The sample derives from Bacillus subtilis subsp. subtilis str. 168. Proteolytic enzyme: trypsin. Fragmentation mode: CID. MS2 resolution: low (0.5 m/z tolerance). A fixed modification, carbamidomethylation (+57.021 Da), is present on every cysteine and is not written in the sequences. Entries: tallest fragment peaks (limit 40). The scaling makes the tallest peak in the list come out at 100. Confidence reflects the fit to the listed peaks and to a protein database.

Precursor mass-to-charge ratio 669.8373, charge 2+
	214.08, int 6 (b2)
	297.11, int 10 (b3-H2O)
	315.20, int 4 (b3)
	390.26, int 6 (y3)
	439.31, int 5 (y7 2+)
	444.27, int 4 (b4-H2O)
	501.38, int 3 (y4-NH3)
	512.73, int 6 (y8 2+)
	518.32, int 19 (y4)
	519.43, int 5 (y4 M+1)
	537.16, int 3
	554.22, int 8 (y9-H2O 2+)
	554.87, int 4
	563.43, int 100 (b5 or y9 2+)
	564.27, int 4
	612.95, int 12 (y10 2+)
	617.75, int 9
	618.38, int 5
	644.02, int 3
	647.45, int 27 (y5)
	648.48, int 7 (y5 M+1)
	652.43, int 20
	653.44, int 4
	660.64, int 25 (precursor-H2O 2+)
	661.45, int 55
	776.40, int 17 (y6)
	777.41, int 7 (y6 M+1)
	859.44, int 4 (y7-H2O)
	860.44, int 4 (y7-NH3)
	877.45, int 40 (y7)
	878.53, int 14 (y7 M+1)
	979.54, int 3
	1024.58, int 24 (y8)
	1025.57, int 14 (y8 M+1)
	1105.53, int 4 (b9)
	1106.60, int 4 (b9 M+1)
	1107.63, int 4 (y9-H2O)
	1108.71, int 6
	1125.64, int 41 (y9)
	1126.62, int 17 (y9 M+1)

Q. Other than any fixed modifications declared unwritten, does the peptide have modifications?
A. Nope.

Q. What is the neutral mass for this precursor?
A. It comes to 1337.660 Da, via (m/z − 1.00728) × 2.

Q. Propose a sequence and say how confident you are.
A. NVTFTEEQRSK
Reliability: very strong, 99%

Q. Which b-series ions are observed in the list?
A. b2, b3 and b9.